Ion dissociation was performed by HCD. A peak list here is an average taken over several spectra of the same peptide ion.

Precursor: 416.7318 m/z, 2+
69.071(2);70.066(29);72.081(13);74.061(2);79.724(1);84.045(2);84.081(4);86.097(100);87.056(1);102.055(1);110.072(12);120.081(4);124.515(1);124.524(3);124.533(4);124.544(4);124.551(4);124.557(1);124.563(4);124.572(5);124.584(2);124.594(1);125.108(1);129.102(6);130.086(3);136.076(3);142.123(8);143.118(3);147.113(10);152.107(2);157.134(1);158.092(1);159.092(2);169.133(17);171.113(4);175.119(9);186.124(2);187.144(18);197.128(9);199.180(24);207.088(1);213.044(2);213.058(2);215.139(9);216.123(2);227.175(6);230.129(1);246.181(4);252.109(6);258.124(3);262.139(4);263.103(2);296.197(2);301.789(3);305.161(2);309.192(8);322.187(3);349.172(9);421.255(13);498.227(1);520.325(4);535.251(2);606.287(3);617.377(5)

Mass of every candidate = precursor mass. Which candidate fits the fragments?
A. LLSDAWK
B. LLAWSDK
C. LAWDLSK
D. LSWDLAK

B

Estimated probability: 0.99
Peaks accounted for: 147.11 y1+, 262.14 y2+, 349.17 y3+, 535.25 y4+, 606.29 y5+, 227.18 b2+, 129.10 y1-H2O+, 130.09 y1-NH3+, 199.18 a2+, 84.08 K-NH3 immonium, 86.10 L/I immonium, 159.09 W immonium